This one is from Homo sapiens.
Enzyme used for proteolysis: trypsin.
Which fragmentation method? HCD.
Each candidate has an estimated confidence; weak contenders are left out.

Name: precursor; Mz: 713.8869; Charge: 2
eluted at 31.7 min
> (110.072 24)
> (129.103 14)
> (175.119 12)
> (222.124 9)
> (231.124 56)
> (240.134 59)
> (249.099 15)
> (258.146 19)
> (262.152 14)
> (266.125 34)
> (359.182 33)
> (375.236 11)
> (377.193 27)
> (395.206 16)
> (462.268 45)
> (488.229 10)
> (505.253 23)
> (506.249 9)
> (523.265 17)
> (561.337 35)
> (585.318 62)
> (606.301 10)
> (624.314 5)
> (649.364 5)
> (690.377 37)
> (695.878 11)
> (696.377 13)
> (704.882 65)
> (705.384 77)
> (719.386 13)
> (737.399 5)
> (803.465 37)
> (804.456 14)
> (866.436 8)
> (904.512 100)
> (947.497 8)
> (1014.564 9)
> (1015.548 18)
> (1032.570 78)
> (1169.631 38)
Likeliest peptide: EKHQTLEVSLSR
Assignment confidence: firm, 99%
Could also be: none
Chemical formula: C60H103N19O21
Protein match: NFATC2-interacting protein (NFATC2IP, Q8NCF5)
Position in protein: 356-367
Measured neutral mass: 1425.759 Da
Matched peaks: 110.072: immonium H, 175.119: y1, 240.134: b2-18, 258.146: b2, 262.152: y2, 266.125: HQ internal, 375.236: y3, 377.193: b3-18, 395.206: b3, 462.268: y4, 505.253: b4-18, 523.265: b4, 561.337: y5, 585.318: y10^2+, 606.301: b5-18, 624.314: b5, 649.364: y11^2+, 690.377: y6, 704.882: parent-18^2+, 705.384: parent-18^2+ isotope, 719.386: b6-18, 737.399: b6, 803.465: y7, 866.436: b7, 904.512: y8, 947.497: b8-18, 1014.564: y9-18, 1015.548: y9-17, 1032.570: y9, 1169.631: y10